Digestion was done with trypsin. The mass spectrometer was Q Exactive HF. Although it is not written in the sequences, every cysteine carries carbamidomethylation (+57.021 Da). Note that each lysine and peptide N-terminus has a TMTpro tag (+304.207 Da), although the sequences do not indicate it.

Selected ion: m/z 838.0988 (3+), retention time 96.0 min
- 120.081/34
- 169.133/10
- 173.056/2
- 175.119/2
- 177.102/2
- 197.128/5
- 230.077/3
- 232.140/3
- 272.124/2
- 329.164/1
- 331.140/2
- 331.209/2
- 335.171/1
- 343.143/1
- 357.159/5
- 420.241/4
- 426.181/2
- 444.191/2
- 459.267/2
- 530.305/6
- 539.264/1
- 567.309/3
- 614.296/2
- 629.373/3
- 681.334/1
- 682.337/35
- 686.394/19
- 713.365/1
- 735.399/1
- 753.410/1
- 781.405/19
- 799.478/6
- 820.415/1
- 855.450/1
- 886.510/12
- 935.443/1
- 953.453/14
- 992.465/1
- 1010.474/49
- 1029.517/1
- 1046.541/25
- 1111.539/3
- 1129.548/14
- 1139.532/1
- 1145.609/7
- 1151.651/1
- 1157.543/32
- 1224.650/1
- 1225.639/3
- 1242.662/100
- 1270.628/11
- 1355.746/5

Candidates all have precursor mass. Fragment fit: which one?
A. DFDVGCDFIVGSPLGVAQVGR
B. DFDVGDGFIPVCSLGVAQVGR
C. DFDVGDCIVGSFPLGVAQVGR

DFDVGDGFIPVCSLGVAQVGR, option B.

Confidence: 99%
Fragment assignments: y1 (175.119) | y2 (232.140) | y3 (331.209) | y4 (459.267) | y5 (530.305) | y6 (629.373) | y7 (686.394) | y8 (799.478) | y9 (886.510) | y10 (1046.541) | y11 (1145.609) | y12 (1242.662) | y13 (1355.746) | b1 (420.241) | b2 (567.309) | b3 (682.337) | b4 (781.405) | b6 (953.453) | b7 (1010.474) | b8 (1157.543) | b9 (1270.628) | y10-NH3 (1029.517) | y12-H2O (1224.650) | y12-NH3 (1225.639) | b5-H2O (820.415) | b6-H2O (935.443) | b7-H2O (992.465) | b8-H2O (1139.532) | a4 (753.410) | a8 (1129.548) | internal-PV-CO (169.133) | internal-GD (173.056) | internal-PV (197.128) | internal-GDG (230.077) | internal-DVG (272.124) | internal-PVC (357.159) | internal-PVCS (444.191) | internal-PVCSLG (614.296) | imm F (120.081)